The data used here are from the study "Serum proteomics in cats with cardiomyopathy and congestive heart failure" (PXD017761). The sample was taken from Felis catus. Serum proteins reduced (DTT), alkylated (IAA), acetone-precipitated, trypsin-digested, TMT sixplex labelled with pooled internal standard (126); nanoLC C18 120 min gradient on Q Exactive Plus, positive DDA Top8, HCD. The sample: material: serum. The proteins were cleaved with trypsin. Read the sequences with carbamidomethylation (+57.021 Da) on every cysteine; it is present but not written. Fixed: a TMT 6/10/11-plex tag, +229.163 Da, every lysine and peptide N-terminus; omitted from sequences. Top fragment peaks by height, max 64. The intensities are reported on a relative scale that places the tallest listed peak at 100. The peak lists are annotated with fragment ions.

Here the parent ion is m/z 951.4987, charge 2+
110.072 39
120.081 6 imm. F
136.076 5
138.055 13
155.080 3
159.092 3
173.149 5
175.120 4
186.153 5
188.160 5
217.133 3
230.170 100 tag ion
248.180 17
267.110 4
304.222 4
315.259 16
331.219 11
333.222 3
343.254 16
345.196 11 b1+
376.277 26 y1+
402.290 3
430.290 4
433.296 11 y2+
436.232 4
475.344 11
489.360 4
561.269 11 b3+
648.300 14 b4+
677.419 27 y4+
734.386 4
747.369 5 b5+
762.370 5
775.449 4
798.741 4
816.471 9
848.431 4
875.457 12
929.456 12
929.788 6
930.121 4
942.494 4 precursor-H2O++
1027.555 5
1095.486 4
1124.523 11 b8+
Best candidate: DSESVTFETPFGK (prob. 99%)
Chemical formula: C80[13C]8H134N16[15N]2O28; Organism: Felis catus; Order not fixed by the main ion series: S2-E3, T6-E8, P10-F11